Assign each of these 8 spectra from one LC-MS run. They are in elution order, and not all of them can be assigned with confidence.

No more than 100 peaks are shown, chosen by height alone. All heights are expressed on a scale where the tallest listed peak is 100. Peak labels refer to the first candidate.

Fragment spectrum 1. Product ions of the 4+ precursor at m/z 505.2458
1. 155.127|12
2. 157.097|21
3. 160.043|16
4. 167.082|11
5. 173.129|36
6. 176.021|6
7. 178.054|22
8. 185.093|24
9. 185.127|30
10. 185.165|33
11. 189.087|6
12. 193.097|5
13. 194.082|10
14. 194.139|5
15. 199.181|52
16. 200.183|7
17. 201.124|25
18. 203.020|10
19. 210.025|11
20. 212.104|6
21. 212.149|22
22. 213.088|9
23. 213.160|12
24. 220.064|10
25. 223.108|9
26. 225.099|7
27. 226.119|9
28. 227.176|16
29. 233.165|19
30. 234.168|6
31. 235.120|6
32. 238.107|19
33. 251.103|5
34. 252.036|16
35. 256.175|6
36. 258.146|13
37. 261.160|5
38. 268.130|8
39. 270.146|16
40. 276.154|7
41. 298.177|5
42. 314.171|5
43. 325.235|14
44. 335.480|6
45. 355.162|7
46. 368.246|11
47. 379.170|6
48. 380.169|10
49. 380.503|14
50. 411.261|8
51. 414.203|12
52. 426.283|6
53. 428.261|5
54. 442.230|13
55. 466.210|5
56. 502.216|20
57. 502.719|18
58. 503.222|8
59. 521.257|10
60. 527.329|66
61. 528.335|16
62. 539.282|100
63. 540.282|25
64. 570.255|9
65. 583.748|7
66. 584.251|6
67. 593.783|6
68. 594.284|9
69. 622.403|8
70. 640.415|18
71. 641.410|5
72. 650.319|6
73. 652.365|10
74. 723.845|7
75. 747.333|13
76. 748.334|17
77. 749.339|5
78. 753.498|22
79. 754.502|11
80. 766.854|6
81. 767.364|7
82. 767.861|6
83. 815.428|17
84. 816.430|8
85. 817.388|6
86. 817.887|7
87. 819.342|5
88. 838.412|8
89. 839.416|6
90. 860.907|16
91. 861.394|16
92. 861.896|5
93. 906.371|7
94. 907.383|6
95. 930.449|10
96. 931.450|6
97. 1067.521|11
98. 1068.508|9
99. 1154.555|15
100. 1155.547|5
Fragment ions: y4+ 539.28, a2+ 173.13, y1+ 185.13, b2+ 201.12, y4+ iso1 540.28, y6+ 815.43, y15++ 860.91, y4++ 270.15, y9+ 1154.56, y3+ 442.23, y8+ 1067.52, y5+ 652.37, y7+ 930.45, y6+ iso1 816.43, internal PQE 355.16, y14++ iso1 817.89, y14++ 817.39, y13++ 766.85, y7+ iso1 931.45, y2+ 314.17, b3+ 298.18
Interpretation: LSPSTSGPHSHDYLPQER(+10) (high, 99%)
Bonds covered: 13 of 17 | Observed mass: 2016.954 Da

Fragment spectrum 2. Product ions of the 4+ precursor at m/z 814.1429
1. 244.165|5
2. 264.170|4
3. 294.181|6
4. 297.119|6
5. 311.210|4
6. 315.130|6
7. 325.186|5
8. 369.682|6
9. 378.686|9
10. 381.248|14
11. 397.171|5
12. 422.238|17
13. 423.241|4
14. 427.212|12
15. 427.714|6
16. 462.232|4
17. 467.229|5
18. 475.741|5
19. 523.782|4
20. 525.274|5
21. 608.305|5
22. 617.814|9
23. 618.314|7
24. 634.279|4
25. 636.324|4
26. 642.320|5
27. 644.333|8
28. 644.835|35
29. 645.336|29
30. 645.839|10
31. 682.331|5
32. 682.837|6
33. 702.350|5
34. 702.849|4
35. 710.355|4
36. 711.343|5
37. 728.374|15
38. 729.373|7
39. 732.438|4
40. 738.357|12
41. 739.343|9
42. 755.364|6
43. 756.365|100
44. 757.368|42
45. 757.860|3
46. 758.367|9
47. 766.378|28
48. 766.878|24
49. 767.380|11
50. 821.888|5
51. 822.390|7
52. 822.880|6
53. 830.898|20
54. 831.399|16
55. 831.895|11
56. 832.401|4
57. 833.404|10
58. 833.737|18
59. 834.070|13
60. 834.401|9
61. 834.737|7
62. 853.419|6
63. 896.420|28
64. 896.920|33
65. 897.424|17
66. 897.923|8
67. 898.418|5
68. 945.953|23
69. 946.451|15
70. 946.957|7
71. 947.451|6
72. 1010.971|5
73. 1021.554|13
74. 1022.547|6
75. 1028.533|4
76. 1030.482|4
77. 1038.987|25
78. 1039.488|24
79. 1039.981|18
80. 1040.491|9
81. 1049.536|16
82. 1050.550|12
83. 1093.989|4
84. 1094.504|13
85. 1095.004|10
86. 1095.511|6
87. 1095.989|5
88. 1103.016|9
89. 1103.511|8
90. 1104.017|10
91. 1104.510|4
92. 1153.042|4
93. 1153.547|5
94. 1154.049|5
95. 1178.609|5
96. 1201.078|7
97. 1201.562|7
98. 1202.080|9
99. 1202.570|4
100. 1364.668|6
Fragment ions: b6+ 756.37, b6+ iso1 757.37, y12++ 644.84, y17++ iso1 896.92, y12++ iso1 645.34, y15++ 766.38, y17++ 896.42, y20++ 1038.99, y15++ iso1 766.88, y20++ iso1 1039.49, y18++ 945.95, y16++ 830.90, y24+++ iso1 833.74, y20++ iso2 1039.98, y7-H2O++ 422.24, y17++ iso2 897.42, y16++ iso1 831.40, b9+ 1049.54, a6+ 728.37, y18++ iso1 946.45, y3+ 381.25, y24+++ iso2 834.07, y21-NH3++ 1094.50, b7++ 427.21, b6-H2O+ 738.36, y15++ iso2 767.38, y16++ iso2 831.90, y21-NH3++ iso1 1095.00, y24+++ 833.40, y21++ iso2 1104.02, y12++ iso2 645.84, b6++ 378.69, y21++ 1103.02, y24+++ iso3 834.40, b6-NH3+ 739.34, b6+ iso2 758.37, y20++ iso3 1040.49, b11++ 617.81, y17++ iso3 897.92, y21++ iso1 1103.51, y16-NH3++ 822.39, y23++ 1201.08, a6+ iso1 729.37, y18++ iso2 946.96, b11++ iso1 618.31, internal QGE 315.13, b7++ iso1 427.71, y21-NH3++ iso2 1095.51, y18++ iso3 947.45, internal QGE-H2O 297.12, b12++ iso1 682.84, b6-H2O++ 369.68, y5-NH3++ 294.18, b7+ 853.42, y16-H2O++ 821.89, b12++ 682.33, b8-NH3++ 467.23, internal PVQ 325.19, y13++ 702.35, b20-NH3++ 1095.99, b9++ 525.27, b5+ 642.32, internal PPVQGE 608.31, b8++ 475.74, y10++ 523.78, y16++ iso3 832.40, b2+ 264.17, y21++ iso3 1104.51, y20-NH3++ 1030.48, y6+ 732.44, y12-NH3++ 636.32, y13++ iso1 702.85, y15-NH3++ 757.86
Interpretation: R(+10)PQYSNPPVQGEVMEGADNQGAGEQGR(+10)PVR(+10) (high, 99%)
Bonds covered: 17 of 29 | Observed mass: 3252.542 Da

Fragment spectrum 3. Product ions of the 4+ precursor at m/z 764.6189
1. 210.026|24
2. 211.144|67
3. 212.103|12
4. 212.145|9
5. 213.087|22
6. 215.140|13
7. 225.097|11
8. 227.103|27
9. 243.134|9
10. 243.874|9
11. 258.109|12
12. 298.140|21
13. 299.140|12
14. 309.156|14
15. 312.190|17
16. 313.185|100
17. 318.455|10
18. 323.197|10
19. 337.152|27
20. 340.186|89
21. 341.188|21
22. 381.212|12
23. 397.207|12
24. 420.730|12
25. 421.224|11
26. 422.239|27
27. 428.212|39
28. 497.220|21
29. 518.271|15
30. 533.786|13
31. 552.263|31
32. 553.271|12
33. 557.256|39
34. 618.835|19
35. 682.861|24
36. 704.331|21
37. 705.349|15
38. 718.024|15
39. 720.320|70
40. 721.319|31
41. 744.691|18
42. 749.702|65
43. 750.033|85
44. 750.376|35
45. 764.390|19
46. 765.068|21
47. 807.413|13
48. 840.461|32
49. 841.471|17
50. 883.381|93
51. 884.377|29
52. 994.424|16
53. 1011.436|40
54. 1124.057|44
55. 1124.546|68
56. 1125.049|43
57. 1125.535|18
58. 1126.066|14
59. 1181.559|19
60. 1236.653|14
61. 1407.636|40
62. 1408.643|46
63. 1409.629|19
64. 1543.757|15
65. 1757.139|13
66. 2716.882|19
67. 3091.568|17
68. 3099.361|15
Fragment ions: y3+ 313.19, y7+ 883.38, internal PIE 340.19, y19+++ iso1 750.03, y6+ 720.32, internal PI 211.14, y19+++ 749.70, y12+ iso1 1408.64, y19++ 1124.06, y8+ 1011.44, y12+ 1407.64, y5+ 557.26, y4+ 428.21, y6+ iso1 721.32, internal PIEPD 552.26, y7+ iso1 884.38, internal EP 227.10, b4-H2O+ 337.15, internal PD 213.09, internal PEA 298.14, y12++ 704.33, internal PIE iso1 341.19, y8-H2O++ 497.22, y10+ 1181.56, y8-NH3+ 994.42, y13+ 1543.76, internal PPVSH 518.27, internal IE-CO 215.14, internal PEAV 397.21, internal PIEPD iso1 553.27, internal PPVS 381.21, b3+ 258.11, internal SH 225.10, internal WK(+8) 323.20, internal IE 243.13
Interpretation: EGAPIEPDPPVSHWK(+8)PEAVQYYEDGAR(+10) (fairly high, 90%)
Bonds covered: 11 of 26 | Observed mass: 3054.446 Da

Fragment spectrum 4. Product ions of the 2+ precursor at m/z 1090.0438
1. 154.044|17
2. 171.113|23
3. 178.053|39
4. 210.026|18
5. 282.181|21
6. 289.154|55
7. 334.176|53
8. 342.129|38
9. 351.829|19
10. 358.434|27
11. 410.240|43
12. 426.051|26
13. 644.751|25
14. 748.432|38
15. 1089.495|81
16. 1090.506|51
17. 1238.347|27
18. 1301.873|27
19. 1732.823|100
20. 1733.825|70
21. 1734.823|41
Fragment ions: y15+ 1732.82, y15+ iso1 1733.83, b3+ 334.18, y3+ 410.24, y15+ iso2 1734.82, internal PDE 342.13, y6+ 748.43, b2+ 171.11, y2+ 282.18
Interpretation: VAYIPDEMAAQQNPLQQPR(+10) (fairly high, 90%)
Bonds covered: 6 of 18 | Observed mass: 2178.073 Da

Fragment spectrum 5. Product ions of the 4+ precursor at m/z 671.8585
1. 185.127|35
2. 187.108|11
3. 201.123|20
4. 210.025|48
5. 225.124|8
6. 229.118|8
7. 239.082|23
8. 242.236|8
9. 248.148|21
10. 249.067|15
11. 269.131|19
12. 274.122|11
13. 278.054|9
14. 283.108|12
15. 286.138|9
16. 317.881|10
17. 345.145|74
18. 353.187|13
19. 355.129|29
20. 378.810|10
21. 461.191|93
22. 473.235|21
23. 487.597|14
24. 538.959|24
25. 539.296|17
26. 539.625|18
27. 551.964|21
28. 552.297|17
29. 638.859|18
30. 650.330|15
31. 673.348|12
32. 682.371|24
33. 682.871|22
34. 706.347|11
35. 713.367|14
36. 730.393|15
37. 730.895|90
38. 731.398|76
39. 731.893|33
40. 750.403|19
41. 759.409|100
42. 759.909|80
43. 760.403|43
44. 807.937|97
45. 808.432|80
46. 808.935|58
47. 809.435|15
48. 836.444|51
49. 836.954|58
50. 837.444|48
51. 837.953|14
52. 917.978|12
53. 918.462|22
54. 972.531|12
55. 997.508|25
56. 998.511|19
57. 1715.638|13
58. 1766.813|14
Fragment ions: y13++ 759.41, y14++ 807.94, y12++ 730.90, y13++ iso1 759.91, y14++ iso1 808.43, y12++ iso1 731.40, y14++ iso2 808.94, y15++ iso1 836.95, y15++ 836.44, y1+ 185.13, y12++ iso2 731.89, y8+ 997.51, y14+++ 538.96, y11++ 682.37, y11++ iso1 682.87, b2-H2O+ 248.15, internal LS 201.12, y8+ iso1 998.51, y13-H2O++ 750.40, y14+++ iso2 539.63, y10++ 638.86, y14+++ iso1 539.30, y14++ iso3 809.44, y12+++ 487.60, y16++ 917.98, internal LD 229.12
Interpretation: EK(+8)GVLDLSYGPGPSLR(+10)PQNVTSWR(+10) (fairly high, 90%)
Bonds covered: 9 of 23 | Observed mass: 2683.405 Da

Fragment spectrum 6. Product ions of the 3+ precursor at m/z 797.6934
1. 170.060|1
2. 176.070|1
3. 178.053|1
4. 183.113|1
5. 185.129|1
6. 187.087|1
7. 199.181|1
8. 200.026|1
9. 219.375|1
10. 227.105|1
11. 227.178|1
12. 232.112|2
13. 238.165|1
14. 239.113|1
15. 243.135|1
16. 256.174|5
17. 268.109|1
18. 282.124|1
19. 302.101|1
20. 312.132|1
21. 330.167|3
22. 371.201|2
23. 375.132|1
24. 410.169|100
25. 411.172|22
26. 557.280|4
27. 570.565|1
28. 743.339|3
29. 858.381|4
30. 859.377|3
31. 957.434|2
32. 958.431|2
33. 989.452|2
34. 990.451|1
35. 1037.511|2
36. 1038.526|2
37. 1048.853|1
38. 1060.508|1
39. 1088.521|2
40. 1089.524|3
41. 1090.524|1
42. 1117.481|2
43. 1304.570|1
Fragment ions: y2+ 256.17, y7+ 858.38, y4+ 557.28, y6+ 743.34, y7+ iso1 859.38, b11+ iso1 1089.52, y8+ 957.43, b10+ 989.45, b11+ 1088.52, y9+ 1117.48, y8+ iso1 958.43, y3+ 371.20, b10+ iso1 990.45, b11+ iso2 1090.52, y2-H2O+ 238.17
Interpretation: LGTYMGHTGAVWC(cam)VDADWDTK(+8) (fairly high, 90%)
Bonds covered: 9 of 20 | Observed mass: 2390.058 Da

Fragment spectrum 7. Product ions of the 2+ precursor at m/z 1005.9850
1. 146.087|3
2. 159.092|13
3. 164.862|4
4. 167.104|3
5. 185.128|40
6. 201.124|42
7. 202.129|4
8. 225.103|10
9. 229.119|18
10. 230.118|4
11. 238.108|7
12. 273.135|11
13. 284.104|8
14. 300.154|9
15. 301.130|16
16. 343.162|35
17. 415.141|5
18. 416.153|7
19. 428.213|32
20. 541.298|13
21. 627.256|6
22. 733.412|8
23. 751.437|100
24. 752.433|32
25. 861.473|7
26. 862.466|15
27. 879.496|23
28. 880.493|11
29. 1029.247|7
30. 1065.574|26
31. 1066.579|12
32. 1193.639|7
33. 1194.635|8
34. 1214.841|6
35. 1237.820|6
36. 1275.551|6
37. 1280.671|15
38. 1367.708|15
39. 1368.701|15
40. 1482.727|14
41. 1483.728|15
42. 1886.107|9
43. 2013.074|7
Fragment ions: y6+ 751.44, a2+ 201.12, y1+ 185.13, b3+ 343.16, y6+ iso1 752.43, y3+ 428.21, y8+ 1065.57, y7+ 879.50, b2+ 229.12, internal NW 301.13, y11+ 1367.71, y12+ iso1 1483.73, y7-NH3+ 862.47, y11+ iso1 1368.70, y10+ 1280.67, y12+ 1482.73, immonium W 159.09, y4+ 541.30, y8+ iso1 1066.58, y7+ iso1 880.49, internal NW-CO 273.14, y2+ 300.15, y9+ iso1 1194.64, y9+ 1193.64, a2+ iso1 202.13
Interpretation: DINWDSSQWQPLIQDR(+10) (high, 99%)
Bonds covered: 13 of 15 | Observed mass: 2009.955 Da

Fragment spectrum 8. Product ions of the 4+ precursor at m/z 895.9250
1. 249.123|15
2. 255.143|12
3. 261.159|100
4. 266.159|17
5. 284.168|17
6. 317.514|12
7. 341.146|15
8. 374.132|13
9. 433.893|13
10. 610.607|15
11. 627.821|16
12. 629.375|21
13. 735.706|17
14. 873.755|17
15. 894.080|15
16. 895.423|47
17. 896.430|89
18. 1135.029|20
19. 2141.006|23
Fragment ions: b2+ 261.16, y5+ 629.38, y19++ 1135.03, y2+ 284.17, y2-H2O+ 266.16, y11++ 627.82, internal FT 249.12, internal SDGN 374.13
Interpretation: LFLSDGNTSEFTDIYQK(+8)DEDSAGC(cam)HLFVVEK(+8) (low, 60%)
Observed mass: 3579.671 Da

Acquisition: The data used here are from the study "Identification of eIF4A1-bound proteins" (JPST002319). Source species: Homo sapiens. The protein sample was treated with trypsin for digestion. Instrument | Q Exactive.